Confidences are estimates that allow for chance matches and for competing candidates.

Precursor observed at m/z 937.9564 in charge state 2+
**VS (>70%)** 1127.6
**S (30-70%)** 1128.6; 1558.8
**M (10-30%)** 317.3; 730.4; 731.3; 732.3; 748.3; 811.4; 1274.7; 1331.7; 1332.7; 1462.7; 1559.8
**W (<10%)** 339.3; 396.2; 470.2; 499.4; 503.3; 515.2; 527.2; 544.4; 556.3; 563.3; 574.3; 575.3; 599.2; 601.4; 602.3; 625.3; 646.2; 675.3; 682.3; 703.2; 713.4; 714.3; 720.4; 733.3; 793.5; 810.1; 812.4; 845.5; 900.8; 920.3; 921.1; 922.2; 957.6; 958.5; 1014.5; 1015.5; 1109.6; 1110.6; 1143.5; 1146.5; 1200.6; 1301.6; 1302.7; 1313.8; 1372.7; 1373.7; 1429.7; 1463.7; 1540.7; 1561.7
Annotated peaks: y3 at 317.3, y5 at 503.3, y6 at 574.3, y7 at 675.3, y8 at 732.3, y10 at 957.6, y11 at 1014.5, y12 at 1127.6, y13 at 1274.7, y14 at 1331.7, y15 at 1462.7, y16 at 1561.7, y17²⁺ at 810.1, y18²⁺ at 845.5, b6 at 544.4, b7 at 601.4, b8 at 748.3, b12 at 1143.5, b13 at 1200.6, b14 at 1301.6, b15 at 1372.7, b16 at 1429.7, b17 at 1558.8, y6-H2O at 556.3, y12-H2O at 1109.6, b5-NH3 at 396.2, b6-NH3 at 527.2, b8-H2O at 730.4, b17-H2O at 1540.7, a8 at 720.4, y8 M+1 at 733.3, y12 M+1 at 1128.6, b14 M+1 at 1302.7, y14 M+1 at 1332.7, b15 M+1 at 1373.7, y15 M+1 at 1463.7, b17 M+1 at 1559.8
Candidates, best first:
1. GQAGVMGFP[Oxidation]GPKGTAGEP[Oxidation]GK - 0.75
2. another sequence or form - 0.25

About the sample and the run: The sample was obtained from Mus musculus. Conditions of this sample: treatment: pulsed SILAC heavy lysine diet. The proteins were cleaved with trypsin. The fragmentation method was CID. Fragment tolerance: 0.5 m/z.